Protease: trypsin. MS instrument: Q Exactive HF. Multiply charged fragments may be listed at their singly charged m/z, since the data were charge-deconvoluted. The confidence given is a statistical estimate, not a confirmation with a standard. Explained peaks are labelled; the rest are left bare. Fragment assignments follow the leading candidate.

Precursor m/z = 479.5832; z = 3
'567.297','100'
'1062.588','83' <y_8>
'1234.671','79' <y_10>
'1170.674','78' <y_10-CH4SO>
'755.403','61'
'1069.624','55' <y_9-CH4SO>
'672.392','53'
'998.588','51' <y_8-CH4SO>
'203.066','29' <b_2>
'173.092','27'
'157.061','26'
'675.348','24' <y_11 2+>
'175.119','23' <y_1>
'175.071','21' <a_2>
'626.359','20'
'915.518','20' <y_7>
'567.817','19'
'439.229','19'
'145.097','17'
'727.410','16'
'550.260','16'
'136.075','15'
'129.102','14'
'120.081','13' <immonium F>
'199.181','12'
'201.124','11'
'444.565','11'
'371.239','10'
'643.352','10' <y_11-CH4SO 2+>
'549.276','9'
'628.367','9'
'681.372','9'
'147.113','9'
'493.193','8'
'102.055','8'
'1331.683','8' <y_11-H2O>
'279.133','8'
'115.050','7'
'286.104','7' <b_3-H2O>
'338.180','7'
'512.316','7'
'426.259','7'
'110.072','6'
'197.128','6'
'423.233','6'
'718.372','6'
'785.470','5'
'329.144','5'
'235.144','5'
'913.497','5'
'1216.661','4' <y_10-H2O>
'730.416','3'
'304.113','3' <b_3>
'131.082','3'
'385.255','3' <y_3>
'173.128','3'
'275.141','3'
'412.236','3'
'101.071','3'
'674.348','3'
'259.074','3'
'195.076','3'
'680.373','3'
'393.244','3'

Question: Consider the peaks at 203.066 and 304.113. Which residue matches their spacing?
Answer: The spacing comes out at 101.047. That corresponds to threonine (T), residue mass 101.048.

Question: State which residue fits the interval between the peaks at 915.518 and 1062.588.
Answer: The distance between the peaks is 147.070, which fits the residue mass of phenylalanine (F), 147.068.

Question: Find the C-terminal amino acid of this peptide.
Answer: It is arginine (R).

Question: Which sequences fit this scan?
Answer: {"SDTAFM[Oxidation]NIRPLR": "95%"}

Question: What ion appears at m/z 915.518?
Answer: Peak m/z 915.518 -> y_7: the last 7 residues (MNIRPLR), charge 1+.